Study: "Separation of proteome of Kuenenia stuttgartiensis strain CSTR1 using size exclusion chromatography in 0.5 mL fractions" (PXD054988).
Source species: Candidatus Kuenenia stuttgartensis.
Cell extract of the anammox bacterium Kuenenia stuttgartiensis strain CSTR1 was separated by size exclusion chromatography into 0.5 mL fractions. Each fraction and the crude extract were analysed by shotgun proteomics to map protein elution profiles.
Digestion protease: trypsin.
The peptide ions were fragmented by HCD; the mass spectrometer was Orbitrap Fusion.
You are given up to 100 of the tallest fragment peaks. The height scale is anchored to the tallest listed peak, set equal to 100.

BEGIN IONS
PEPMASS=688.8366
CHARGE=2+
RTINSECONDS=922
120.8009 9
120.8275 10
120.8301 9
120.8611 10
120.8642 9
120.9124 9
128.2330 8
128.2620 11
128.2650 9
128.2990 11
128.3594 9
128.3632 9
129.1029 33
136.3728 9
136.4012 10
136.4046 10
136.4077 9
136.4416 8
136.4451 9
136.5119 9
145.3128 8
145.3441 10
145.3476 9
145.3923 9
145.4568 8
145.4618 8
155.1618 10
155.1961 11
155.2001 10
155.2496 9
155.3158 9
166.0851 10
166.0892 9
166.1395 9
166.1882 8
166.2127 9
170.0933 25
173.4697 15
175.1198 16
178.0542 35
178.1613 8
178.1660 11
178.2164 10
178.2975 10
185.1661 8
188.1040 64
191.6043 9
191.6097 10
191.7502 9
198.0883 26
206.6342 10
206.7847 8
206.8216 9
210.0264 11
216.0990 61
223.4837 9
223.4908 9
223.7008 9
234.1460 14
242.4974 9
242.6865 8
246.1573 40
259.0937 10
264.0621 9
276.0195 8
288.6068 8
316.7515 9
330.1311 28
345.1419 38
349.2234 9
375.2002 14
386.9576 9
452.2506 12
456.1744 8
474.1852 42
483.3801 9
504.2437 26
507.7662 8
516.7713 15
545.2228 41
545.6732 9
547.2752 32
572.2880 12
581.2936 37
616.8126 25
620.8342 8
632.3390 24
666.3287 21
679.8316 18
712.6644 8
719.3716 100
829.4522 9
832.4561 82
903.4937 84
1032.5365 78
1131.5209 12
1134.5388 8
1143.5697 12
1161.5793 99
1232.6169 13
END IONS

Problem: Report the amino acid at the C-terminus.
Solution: Arginine [R].

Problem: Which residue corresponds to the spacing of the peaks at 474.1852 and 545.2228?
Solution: That is a gap of 71.0376, so it matches alanine (A) (residue mass 71.0371).

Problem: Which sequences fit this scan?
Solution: (+57.02)-SAEEALSKEEAR
Probability correct: 0.90
Also possible: none found

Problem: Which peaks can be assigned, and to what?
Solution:
719.37 → y6+
1161.58 → y10+
903.49 → y8+
832.46 → y7+
1032.54 → y9+
188.10 → a2+
216.10 → b2+
474.19 → b4+
545.22 → b5+
246.16 → y2+
345.14 → b3+
581.29 → y10++
330.13 → int(AEE)
504.24 → y4+
198.09 → b2-H2O+
616.81 → y11++
632.34 → y5+
679.83 → p-H2O++
175.12 → y1+
516.77 → y9++
375.20 → y3+
1232.62 → y11+
1131.52 → b10+
1143.57 → y10-H2O+
572.29 → y10-H2O++
452.25 → y8++
259.09 → int(EE)
456.17 → b4-H2O+
507.77 → y9-H2O++